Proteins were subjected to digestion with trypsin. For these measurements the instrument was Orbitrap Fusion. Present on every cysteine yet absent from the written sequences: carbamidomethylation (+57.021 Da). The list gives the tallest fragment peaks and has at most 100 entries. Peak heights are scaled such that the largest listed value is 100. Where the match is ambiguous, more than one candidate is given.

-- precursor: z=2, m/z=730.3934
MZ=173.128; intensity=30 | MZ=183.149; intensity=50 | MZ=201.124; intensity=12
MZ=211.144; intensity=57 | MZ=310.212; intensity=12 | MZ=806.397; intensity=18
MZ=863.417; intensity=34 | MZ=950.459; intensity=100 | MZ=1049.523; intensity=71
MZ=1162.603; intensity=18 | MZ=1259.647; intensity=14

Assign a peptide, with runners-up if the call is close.
SLPLVSGPEELYR (prob. 99%)

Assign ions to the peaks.
* 806.397 = y(6)
* 863.417 = y(7)
* 950.459 = y(8)
* 1049.523 = y(9)
* 1162.603 = y(10)
* 1259.647 = y(11)
* 201.124 = b(2)
* 173.128 = a(2)
* 183.149 = LP-CO internal
* 211.144 = LP internal
* 310.212 = PLV internal

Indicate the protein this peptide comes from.
Uncharacterized protein (CHLRE_12g510550v5, A0A2K3D2L5), residues 525 to 537.